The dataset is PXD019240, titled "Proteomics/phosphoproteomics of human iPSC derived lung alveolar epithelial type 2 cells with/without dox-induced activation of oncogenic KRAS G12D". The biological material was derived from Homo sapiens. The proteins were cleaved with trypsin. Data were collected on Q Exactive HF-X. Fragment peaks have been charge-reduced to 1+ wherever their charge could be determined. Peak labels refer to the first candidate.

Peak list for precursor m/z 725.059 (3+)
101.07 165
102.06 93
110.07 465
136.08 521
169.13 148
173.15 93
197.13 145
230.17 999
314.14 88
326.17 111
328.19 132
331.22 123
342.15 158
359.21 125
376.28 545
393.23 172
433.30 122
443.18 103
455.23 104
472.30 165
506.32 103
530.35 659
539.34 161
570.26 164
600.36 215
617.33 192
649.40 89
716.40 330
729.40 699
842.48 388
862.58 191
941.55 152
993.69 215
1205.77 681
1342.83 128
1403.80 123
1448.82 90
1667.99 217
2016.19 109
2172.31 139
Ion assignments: 376.28: y1 +K(tmt), 539.34: y2 +Y, 617.33: b3 +(tmt)-C(cam)NL, 716.40: b4 +V, 314.14: int PTD, 443.18: int PTDE, 102.06: imm. E, 136.08: imm. Y, 230.17: intact tag
Call: (tmt)-C(cam)NLVPTDEITVYYK(tmt)
Est. probability: 0.90
Modifications: a TMT 6/10/11-plex tag on the N-terminus, carbamidomethylation on C1 and a TMT 6/10/11-plex tag on K14; Molecular formula: C93[13C]8H159N19[15N]2O29S; Cleavages seen: 4 of 13; Protein: Isoleucine--tRNA ligase, cytoplasmic (IARS1, P41252); Protein positions: 1001-1014; Organism: Homo sapiens; Measured neutral mass: 2172.155 Da; Order not fixed by the main ion series: C1-L3, P5-Y12